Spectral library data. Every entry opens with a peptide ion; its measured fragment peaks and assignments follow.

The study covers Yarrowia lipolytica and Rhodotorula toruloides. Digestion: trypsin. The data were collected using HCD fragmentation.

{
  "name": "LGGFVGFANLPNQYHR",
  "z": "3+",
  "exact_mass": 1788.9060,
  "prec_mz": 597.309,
  "MZ": [113.043, 120.080, 128.624, 129.101, 130.085, 136.075, 143.117, 147.112, 153.871, 171.111, 175.118, 177.101, 178.311, 178.326, 182.904, 186.085, 204.357, 205.096, 228.132, 228.170, 246.180, 260.106, 262.117, 304.163, 312.177, 318.174, 326.025, 333.051, 333.193, 347.206, 361.186, 372.231, 375.202, 390.177, 407.700, 429.249, 446.275, 458.238, 464.244, 474.269, 475.247, 487.765, 488.261, 503.264, 505.160, 521.264, 554.597, 556.780, 573.608, 582.615, 591.291, 603.298, 630.319, 650.317, 658.827, 664.298, 666.314, 666.812, 678.362, 693.825, 694.330, 699.832, 705.354, 708.360, 715.839, 716.345, 717.342, 728.323, 736.834, 743.859, 750.343, 750.830, 756.869, 758.344, 758.845, 763.834, 765.376, 765.884, 772.343, 772.843, 781.894, 797.363, 801.898, 808.384, 810.404, 814.393, 821.873, 822.374, 830.413, 830.893, 831.390, 838.916, 846.420, 859.911, 863.443, 927.478, 975.512, 1041.524, 1112.556, 1316.644],
  "abundance": [1, 19, 2, 9, 8, 2, 5, 14, 2, 10, 5, 13, 3, 5, 2, 4, 2, 7, 12, 2, 22, 3, 6, 3, 5, 2, 2, 2, 4, 21, 7, 2, 8, 3, 11, 4, 7, 3, 4, 4, 5, 4, 21, 6, 3, 4, 4, 10, 3, 3, 7, 3, 9, 5, 41, 3, 3, 3, 3, 3, 7, 3, 2, 27, 3, 5, 6, 4, 3, 3, 4, 10, 3, 12, 26, 5, 4, 4, 19, 73, 3, 3, 4, 6, 14, 100, 4, 14, 7, 4, 7, 26, 6, 8, 5, 12, 8, 16, 12, 8],
  "ann": ["", "immonium F", "", "", "", "immonium Y", "a2", "", "", "b2", "y1", "int GF-CO", "", "", "", "int AN", "", "int GF", "b3", "", "", "", "int GGF", "int GFV", "y2", "", "", "", "", "a4", "int GGFV", "", "b4", "int GFAN", "y6^2", "", "a5", "", "y7^2", "b5", "", "", "", "", "", "y8^2", "", "y9^2", "", "", "", "y4", "y10^2", "y11-NH3^2", "y11^2", "", "", "", "b7", "", "", "", "", "y12^2", "", "", "y5", "", "", "", "", "", "", "", "", "", "", "", "", "", "y13^2", "y6-NH3", "y14-NH3^2", "", "y14^2", "y6", "", "", "", "", "", "y15^2", "b9-NH3", "", "b9", "y7", "", "y8", "y9", "y11"]
}
ID confidence: 0.99

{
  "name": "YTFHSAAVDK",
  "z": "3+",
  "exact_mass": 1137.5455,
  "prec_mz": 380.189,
  "MZ": [110.071, 112.086, 119.049, 120.080, 129.102, 130.086, 131.081, 136.075, 143.118, 147.044, 147.112, 157.133, 158.093, 159.076, 169.097, 173.128, 175.119, 178.316, 183.113, 186.124, 187.144, 192.102, 201.124, 215.139, 221.128, 225.098, 226.119, 230.113, 237.123, 238.118, 242.150, 244.129, 245.112, 246.156, 254.150, 257.140, 262.140, 268.107, 272.159, 273.936, 282.940, 285.135, 286.143, 287.132, 296.134, 300.976, 301.979, 303.935, 304.162, 310.936, 312.942, 316.612, 319.965, 321.950, 329.182, 339.177, 340.161, 349.449, 349.790, 349.913, 353.923, 355.185, 357.188, 358.918, 361.208, 364.191, 367.173, 367.922, 370.676, 372.162, 374.214, 386.183, 415.198, 428.718, 430.129, 432.224, 433.884, 437.723, 448.237, 466.241, 487.300, 488.246, 503.283, 545.305, 558.336, 563.255, 581.268, 590.316, 597.266, 600.300, 615.288, 627.361, 628.350, 638.815, 645.368, 656.824, 658.392, 710.317, 727.373, 880.367],
  "abundance": [28, 2, 12, 9, 13, 14, 4, 100, 3, 4, 18, 5, 3, 4, 2, 12, 16, 5, 7, 3, 48, 15, 9, 7, 18, 6, 5, 8, 5, 6, 5, 3, 3, 4, 5, 5, 25, 2, 2, 3, 5, 10, 2, 2, 3, 2, 6, 2, 4, 2, 7, 2, 4, 4, 3, 2, 3, 3, 2, 5, 3, 9, 3, 11, 6, 28, 5, 5, 3, 2, 9, 7, 4, 4, 2, 16, 3, 4, 3, 4, 15, 4, 7, 60, 43, 3, 5, 21, 2, 2, 5, 3, 2, 5, 88, 4, 5, 2, 11, 2],
  "ann": ["immonium H", "", "", "immonium F", "y1-H2O", "y1-NH3", "", "immonium Y", "", "", "y1", "", "", "", "", "", "", "", "", "", "", "", "", "", "", "", "", "int SAA", "a2", "", "int AAV", "y2-H2O", "y2-NH3", "", "", "", "y2", "", "", "", "", "", "", "", "int HSA", "", "", "", "", "", "", "", "", "", "int SAAV", "", "", "", "", "", "", "y7-H2O^2", "", "", "y3", "y7^2", "int HSAA", "", "", "", "", "int TFH", "", "y8-H2O^2", "", "", "", "y8^2", "", "", "", "y9^2", "y5", "", "", "", "", "y6", "", "", "", "", "", "", "", "", "", "", "y7", ""]
}
ID confidence: 0.99

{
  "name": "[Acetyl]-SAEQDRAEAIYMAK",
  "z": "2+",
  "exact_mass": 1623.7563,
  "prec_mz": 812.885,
  "MZ": [123.721, 123.729, 129.101, 130.085, 134.065, 136.074, 141.839, 141.850, 147.111, 175.089, 178.313, 178.330, 183.075, 200.137, 201.085, 203.084, 203.210, 218.148, 240.097, 254.352, 267.115, 295.110, 330.128, 346.702, 349.188, 366.144, 465.203, 500.719, 512.252, 526.781, 543.250, 557.262, 561.291, 575.288, 584.295, 625.333, 638.792, 639.812, 648.322, 670.650, 696.373, 712.840, 729.314, 748.358, 788.881, 803.875, 896.444, 901.409, 929.397, 937.220, 955.627, 972.439, 1000.430, 1005.449, 1052.556, 1085.517, 1113.515, 1167.577, 1248.585, 1276.580, 1295.641, 1379.629, 1407.621, 1450.663, 1478.658, 1496.666],
  "abundance": [3, 2, 21, 17, 2, 45, 2, 2, 33, 3, 4, 4, 8, 10, 8, 3, 2, 43, 2, 3, 3, 6, 7, 3, 27, 5, 4, 10, 29, 15, 3, 16, 7, 5, 16, 4, 9, 4, 13, 3, 6, 5, 5, 3, 4, 9, 4, 3, 13, 3, 3, 5, 44, 3, 3, 22, 100, 10, 19, 83, 6, 22, 51, 14, 42, 9],
  "ann": ["", "", "y1-H2O", "y1-NH3", "", "immonium Y", "", "", "y1", "int MA-CO", "", "", "b2-H2O", "y2-H2O", "b2", "int MA", "", "y2", "", "", "int YM-CO", "int YM", "b3", "", "y3", "int YMA", "b8^2", "b9^2", "y4", "y9^2", "", "b10^2", "", "y10-H2O^2", "y10^2", "y5", "b11^2", "y11-NH3^2", "y11^2", "", "y6", "y12^2", "b6", "y13^2", "", "p-H2O^2", "y8", "", "b8", "", "", "a9", "b9", "", "y9", "a10", "b10", "y10", "a11", "b11", "y11", "a12", "b12", "a13", "b13", ""]
}
ID confidence: 0.99